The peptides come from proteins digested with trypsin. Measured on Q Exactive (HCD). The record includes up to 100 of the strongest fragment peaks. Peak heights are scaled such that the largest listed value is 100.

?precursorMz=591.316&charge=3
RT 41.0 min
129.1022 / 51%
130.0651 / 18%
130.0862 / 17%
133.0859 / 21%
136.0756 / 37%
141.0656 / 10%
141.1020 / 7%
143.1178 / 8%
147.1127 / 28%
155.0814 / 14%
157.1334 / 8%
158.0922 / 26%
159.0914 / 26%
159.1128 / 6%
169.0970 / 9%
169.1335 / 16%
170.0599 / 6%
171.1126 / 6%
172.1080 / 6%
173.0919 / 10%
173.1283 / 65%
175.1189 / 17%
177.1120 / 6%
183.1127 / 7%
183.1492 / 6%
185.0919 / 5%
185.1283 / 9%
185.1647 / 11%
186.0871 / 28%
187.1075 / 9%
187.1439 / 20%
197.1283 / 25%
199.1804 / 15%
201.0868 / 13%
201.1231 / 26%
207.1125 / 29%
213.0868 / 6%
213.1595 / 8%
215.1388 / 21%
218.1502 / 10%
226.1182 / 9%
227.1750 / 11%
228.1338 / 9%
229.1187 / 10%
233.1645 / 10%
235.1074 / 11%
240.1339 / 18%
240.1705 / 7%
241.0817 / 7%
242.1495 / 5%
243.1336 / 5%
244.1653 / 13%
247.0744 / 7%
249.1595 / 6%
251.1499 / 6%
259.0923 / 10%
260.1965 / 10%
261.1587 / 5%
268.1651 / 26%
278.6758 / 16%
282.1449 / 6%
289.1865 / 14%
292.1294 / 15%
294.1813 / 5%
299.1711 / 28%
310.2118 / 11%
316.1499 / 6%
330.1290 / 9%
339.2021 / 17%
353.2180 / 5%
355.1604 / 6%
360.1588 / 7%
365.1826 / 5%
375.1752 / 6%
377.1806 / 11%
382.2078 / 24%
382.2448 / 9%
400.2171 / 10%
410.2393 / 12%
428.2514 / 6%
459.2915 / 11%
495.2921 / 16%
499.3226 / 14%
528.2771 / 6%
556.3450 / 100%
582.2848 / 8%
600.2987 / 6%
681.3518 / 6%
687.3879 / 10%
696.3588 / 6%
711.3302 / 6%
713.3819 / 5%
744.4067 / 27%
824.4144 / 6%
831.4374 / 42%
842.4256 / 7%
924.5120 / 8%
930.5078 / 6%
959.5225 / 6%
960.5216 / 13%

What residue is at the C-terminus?
Residue: lysine (K).

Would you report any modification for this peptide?
Negative.

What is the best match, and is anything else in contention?
NAITIAEEVSGMPGLAAK
Probability: 0.99

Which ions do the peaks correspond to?
129.1022: y(1)-H2O
130.0862: y(1)-NH3
147.1127: y(1)
158.0922: a(2)
186.0871: b(2)
201.1231: y(2)-NH3
218.1502: y(2)
242.1495: int(GLA)
268.1651: int(PGL)
278.6758: y(6)^2
282.1449: b(3)-NH3
289.1865: y(3)
299.1711: b(3)
316.1499: int(EVS)
330.1290: int(AEE)
339.2021: int(PGLA)
382.2078: b(4)-H2O
400.2171: b(4)
410.2393: int(PGLAA)
459.2915: y(5)
495.2921: b(5)-H2O
556.3450: y(6)
687.3879: y(7)
696.3588: b(7)-NH3
713.3819: b(7)
744.4067: y(8)
824.4144: b(8)-H2O
831.4374: y(9)
842.4256: b(8)
930.5078: y(10)

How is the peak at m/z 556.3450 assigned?
m/z 556.3450 is labelled y(6), which refers to the last 6 residues (PGLAAK), charge 1+.